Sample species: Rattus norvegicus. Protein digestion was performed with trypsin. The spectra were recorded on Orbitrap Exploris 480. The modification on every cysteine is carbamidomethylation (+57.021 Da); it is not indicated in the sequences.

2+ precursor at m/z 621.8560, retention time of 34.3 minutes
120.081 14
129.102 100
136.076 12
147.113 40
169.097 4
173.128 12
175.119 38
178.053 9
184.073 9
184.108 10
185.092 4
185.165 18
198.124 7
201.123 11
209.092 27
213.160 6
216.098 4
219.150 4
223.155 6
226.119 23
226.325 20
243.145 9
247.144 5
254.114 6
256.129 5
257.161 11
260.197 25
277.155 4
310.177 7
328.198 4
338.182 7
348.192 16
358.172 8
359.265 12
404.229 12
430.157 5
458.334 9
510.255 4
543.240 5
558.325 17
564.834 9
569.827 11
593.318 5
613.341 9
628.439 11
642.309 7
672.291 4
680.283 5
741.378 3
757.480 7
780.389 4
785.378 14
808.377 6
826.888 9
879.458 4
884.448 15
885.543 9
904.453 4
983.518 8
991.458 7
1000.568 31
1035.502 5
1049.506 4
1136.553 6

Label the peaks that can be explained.
147.113 -> y1 +K | 260.197 -> y2 +L | 359.265 -> y3 +V | 458.334 -> y4 +V | 628.439 -> y6 +GI | 757.480 -> y7 +E | 885.543 -> y8 +Q | 1000.568 -> y9 +D | 564.834 -> y10²⁺ +K | 243.145 -> b2 +NK | 358.172 -> b3 +D | 672.291 -> b6 +QEG | 785.378 -> b7 +I | 884.448 -> b8 +V | 983.518 -> b9 +V | 129.102 -> y1-H2O | 226.119 -> b2-NH3 | 613.341 -> parent-NH3²⁺ | 430.157 -> internal DQEG

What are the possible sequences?
* NKDQEGIVVLK (99%)

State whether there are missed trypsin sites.
1 (after K2).

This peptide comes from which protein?
Intersectin-1 (Itsn1, Q9WVE9), residues 461 to 471.

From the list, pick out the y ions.
y1, y2, y3, y4, y6, y7, y8, y9 and y10.

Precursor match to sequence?
The theoretical m/z is 621.8563, which gives an error of -0.4 ppm.